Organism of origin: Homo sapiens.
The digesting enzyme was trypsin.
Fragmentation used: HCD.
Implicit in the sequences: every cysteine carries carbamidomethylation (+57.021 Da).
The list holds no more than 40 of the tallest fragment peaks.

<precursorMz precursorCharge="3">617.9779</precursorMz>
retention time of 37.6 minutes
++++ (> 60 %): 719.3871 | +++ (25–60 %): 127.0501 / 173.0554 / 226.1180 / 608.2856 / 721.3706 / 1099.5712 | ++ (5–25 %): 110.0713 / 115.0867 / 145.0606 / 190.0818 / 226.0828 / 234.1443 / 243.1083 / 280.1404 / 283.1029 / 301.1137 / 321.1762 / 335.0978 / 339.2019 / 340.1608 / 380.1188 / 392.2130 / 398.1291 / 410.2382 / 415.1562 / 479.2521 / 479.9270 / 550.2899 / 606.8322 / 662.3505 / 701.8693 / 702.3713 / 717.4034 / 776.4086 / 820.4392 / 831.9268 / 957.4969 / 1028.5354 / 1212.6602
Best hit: GDQNPQIAAHVISEASSK 0.99
Molecular formula: C77H126N24O29
Calculated mass: 1850.9123 Da
Precursor mass error: -0.2 ppm
From protein: CD40 ligand (CD40LG, P29965)
Protein positions: 116-133
Taxon: Homo sapiens
Observed mass: 1850.912 Da
Identified fragments:
| m/z | ion |
|---|---|
| 719.3871 | y14^2+ |
| 226.1180 | internal PQ |
| 721.3706 | y7 |
| 608.2856 | y6 |
| 1099.5712 | y11 |
| 173.0554 | b2 |
| 957.4969 | y9 |
| 820.4392 | y8 |
| 550.2899 | y11^2+ |
| 606.8322 | y12^2+ |
| 1028.5354 | y10 |
| 1212.6602 | y12 |
| 662.3505 | y13-NH3^2+ |
| 776.4086 | y15^2+ |
| 339.2019 | internal PQI |
| 479.2521 | y9^2+ |
| 301.1137 | b3 |
| 392.2130 | y4 |
| 110.0713 | imm. H |
| 243.1083 | internal QN |
| 415.1562 | b4 |
| 234.1443 | y2 |
| 321.1762 | y3 |
| 145.0606 | a2 |
| 340.1608 | internal QNP |
| 398.1291 | b4-NH3 |
| 283.1029 | b3-H2O |
| 410.2382 | internal PQIA |
| 280.1404 | internal AAH |
| 831.9268 | y16-NH3^2+ |